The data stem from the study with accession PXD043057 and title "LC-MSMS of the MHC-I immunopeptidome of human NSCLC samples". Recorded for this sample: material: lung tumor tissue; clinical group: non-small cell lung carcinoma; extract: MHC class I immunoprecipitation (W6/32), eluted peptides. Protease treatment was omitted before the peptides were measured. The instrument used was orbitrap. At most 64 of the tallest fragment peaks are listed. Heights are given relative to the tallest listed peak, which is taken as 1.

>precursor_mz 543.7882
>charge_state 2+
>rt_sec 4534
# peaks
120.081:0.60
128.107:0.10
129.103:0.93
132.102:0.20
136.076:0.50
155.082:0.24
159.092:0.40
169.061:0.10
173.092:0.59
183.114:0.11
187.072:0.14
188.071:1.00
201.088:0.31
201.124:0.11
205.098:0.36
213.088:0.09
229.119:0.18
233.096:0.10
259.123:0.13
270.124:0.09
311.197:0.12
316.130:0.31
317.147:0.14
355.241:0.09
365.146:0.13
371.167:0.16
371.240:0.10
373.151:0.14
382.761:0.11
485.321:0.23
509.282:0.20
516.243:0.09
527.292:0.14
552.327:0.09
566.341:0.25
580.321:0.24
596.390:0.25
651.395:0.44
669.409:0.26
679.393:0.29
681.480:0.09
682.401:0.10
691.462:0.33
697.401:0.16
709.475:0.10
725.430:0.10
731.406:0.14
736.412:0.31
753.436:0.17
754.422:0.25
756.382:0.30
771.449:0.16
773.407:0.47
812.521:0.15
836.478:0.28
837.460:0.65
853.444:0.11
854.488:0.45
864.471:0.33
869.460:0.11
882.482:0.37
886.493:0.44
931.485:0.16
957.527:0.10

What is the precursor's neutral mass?
Taking the proton mass 1.00728 off the m/z and then multiplying by 2 gives 1085.562 Da.

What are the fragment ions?
y1+ 205.098
y7+ 773.407
y8+ 886.493
y9+ 957.527
b2+ 201.088
b5+ 527.292
b7+ 697.401
b8+ 754.422
b9+ 882.482
y2-NH3+ 316.130
y3-NH3+ 373.151
y7-NH3+ 756.382
y8-NH3+ 869.460
b5-H2O+ 509.282
b6-H2O+ 580.321
b7-H2O+ 679.393
b8-H2O+ 736.412
b9-H2O+ 864.471
a2+ 173.092
a7+ 669.409
a9+ 854.488
imm(W) 159.092

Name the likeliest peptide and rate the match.
1) EALGRAVGQW (confident)